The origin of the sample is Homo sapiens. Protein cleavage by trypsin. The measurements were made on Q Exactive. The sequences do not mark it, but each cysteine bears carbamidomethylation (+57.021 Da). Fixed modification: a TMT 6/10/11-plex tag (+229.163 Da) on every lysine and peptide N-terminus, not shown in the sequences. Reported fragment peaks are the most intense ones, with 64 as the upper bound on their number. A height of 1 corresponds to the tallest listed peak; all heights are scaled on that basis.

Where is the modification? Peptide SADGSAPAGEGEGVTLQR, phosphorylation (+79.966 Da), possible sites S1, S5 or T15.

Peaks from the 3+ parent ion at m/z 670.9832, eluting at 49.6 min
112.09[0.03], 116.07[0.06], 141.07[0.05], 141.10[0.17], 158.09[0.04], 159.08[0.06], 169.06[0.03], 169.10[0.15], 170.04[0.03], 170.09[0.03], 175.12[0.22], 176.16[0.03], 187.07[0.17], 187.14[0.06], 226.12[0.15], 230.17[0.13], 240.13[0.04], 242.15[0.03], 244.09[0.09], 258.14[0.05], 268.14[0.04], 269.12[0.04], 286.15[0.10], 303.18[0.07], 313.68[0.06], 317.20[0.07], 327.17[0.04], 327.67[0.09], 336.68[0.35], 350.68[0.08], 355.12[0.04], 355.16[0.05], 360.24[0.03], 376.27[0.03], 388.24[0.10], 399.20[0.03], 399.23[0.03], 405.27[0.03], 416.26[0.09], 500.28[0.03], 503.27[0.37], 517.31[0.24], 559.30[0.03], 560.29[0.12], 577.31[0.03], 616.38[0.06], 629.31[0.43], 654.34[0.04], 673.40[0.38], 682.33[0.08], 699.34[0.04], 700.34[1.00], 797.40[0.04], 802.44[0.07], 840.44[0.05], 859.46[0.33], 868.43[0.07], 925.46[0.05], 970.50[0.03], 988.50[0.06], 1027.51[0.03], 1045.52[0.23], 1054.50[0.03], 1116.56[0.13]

The modification must be on S5, not on S1, to fit b2 at 388.24, b3 at 503.27 and b4 at 560.29. Supporting ion data: y4 at 517.31, y6 at 673.40 and y8 at 859.46. Fit: S5, not T15. SADGS(+79.97)APAGEGEGVTLQR, modified at S5.

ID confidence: 99%
Fragment annotation:
700.34	b6-H3PO4
629.31	b5-H3PO4
673.40	y6
503.27	b3
859.46	y8
517.31	y4
1045.52	y10
175.12	y1
187.07	internal AD
141.10	internal AP-CO
226.12	internal PAG
169.10	internal AP
1116.56	y11
230.17	intact tag
560.29	b4
388.24	b2
286.15	y2-NH3
244.09	internal ADG
416.26	y3
868.43	b8-H3PO4
303.18	y2
317.20	b1
802.44	y7
616.38	y5
988.50	y9
159.08	internal AD-CO
258.14	internal GVT
355.16	internal PAGE
925.46	b9-H3PO4
797.40	b7-H3PO4
240.13	internal APA
158.09	y1-NH3
399.23	y3-NH3
500.28	y4-NH3
242.15	internal LQ
1027.51	y10-H2O
970.50	y9-H2O
360.24	a2
112.09	R-NH3 immonium
1054.50	b10-H3PO4